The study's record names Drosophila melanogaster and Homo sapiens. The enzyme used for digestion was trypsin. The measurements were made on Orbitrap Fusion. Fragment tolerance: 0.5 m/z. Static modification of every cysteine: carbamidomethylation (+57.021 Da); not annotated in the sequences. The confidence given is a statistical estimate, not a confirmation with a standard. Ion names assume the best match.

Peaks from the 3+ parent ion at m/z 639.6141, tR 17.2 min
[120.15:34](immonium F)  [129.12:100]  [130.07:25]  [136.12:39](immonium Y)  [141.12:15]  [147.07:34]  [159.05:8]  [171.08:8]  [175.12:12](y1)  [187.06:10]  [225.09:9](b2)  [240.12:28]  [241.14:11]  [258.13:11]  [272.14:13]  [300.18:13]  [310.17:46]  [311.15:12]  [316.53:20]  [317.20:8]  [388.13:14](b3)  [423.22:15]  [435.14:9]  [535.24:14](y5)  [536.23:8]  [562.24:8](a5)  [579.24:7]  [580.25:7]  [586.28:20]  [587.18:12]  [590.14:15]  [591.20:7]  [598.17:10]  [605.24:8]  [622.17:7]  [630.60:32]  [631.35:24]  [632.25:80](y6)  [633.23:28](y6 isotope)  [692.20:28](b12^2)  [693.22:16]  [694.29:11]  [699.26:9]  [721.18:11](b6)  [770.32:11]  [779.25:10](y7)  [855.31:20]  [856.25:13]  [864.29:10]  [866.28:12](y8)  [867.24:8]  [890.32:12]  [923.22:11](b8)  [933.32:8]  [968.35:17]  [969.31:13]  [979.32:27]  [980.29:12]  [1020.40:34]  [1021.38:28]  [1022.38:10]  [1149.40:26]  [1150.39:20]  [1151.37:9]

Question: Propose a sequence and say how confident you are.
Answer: SHYMAMSDQSFPSTTAR
Certainty: very strong

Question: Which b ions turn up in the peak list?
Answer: b2, b3, b6, b8 and b12.